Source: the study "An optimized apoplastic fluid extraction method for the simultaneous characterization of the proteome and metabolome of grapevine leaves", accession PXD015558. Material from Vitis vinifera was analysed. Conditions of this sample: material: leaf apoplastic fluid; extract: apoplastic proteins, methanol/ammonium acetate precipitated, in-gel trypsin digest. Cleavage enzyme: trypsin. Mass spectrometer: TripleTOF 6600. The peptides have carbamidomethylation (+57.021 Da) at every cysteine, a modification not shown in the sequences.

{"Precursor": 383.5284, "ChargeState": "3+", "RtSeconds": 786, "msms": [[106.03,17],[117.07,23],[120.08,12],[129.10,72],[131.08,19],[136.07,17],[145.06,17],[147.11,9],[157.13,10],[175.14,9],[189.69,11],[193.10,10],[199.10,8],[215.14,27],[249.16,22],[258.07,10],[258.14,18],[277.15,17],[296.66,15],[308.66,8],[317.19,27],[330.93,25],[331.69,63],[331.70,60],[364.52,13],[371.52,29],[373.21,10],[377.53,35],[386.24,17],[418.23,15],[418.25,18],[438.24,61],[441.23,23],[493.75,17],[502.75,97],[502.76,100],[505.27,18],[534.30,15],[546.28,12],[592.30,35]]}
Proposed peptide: GSEDRVSTAAR, probability 99%
Mods: none; Elemental formula: C44H77N17O19; Theoretical neutral mass: 1147.5582 Da; Error: +4.5 ppm; Intensity explained: 33%; Measured neutral mass: 1147.563 Da; Stretches of unproven order: D4-V6, A9-R11
Peaks accounted for:
a2 117.07
b2 145.06
y3 317.19
y10(3+) 364.52
parent-H2O(3+) 377.53
y4 418.23
y8(2+) 438.24
y9-H2O(2+) 493.75
y9(2+) 502.76
y5 505.27
y10(2+) 546.28